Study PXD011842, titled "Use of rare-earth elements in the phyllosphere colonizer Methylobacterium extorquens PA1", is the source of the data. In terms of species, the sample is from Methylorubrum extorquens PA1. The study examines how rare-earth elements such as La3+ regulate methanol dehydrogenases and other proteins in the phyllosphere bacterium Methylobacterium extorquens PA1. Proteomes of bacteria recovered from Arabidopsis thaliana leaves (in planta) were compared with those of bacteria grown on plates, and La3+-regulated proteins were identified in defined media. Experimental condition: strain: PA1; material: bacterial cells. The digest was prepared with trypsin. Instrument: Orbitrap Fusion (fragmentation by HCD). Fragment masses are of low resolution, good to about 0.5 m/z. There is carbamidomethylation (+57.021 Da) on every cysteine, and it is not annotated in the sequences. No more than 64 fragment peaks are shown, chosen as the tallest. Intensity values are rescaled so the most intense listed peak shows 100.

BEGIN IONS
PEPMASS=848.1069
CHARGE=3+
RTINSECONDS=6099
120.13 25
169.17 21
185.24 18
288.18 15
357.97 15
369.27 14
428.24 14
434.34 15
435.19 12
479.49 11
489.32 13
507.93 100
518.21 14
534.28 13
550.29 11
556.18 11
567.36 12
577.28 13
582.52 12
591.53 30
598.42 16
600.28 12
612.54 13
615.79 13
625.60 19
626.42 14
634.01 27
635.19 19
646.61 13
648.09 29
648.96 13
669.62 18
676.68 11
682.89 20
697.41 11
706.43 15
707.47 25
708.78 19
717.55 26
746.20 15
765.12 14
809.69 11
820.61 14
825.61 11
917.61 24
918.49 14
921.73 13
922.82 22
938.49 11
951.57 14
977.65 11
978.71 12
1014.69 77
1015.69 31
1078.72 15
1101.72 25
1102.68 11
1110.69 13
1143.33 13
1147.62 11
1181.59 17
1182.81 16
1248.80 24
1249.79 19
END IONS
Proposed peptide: VN[Deamidated]GDFYKIDGALFSPAEAIVTSVK 0.95
Modified residues: deamidation on N2; Formula: C117H180N26O37; Mass error: -0.6 ppm; Intensity explained: 49%; Backbone bonds with an ion: 14 of 23; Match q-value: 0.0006; Observed mass: 2541.299 Da
Fragment matches: 434.34 [y4]; 646.61 [y6]; 717.55 [y7]; 917.61 [y9]; 1014.69 [y10]; 507.93 [y10++]; 1101.72 [y11]; 1248.80 [y12]; 1078.72 [y20++]; 534.28 [b5]; 697.41 [b6]; 825.61 [b7]; 938.49 [b8]; 1110.69 [b10]; 1181.59 [b11]; 591.53 [b11++]; 648.09 [b12++]; 765.12 [b14++]; 369.27 [b4-H2O]; 120.13 [imm F]; 918.49 [y9 13C]; 1015.69 [y10 13C]; 1102.68 [y11 13C]; 1249.79 [y12 13C]